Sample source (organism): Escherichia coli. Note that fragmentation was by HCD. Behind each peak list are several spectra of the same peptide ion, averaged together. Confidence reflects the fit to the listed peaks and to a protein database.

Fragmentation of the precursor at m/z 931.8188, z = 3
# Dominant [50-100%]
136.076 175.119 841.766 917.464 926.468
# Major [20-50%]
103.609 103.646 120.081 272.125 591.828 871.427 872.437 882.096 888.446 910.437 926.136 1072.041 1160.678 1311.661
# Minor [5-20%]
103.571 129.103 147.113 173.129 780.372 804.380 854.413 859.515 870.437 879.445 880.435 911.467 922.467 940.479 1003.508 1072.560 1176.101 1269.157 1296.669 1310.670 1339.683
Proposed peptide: VGDYT(+43.01)VAIGNPFGLGETVTSGIVSALGR [about even, 60%]; KGSRQNLTAPATMIDWRPVVHEMR [less likely, 15%]
More than one peptide fits the precursor and some of the fragments.
Explained peaks for the leading candidate: 175.119 is y1; 926.468 is p-NH3^3+ M+1; 136.076 is imm. Y; 272.125 is b3; 872.437 is y18-NH3^2+; 926.136 is p-NH3^3+; 120.081 is imm. F; 1160.678 is y12; 1310.670 is y26-NH3^2+; 859.515 is y9; 129.103 is a2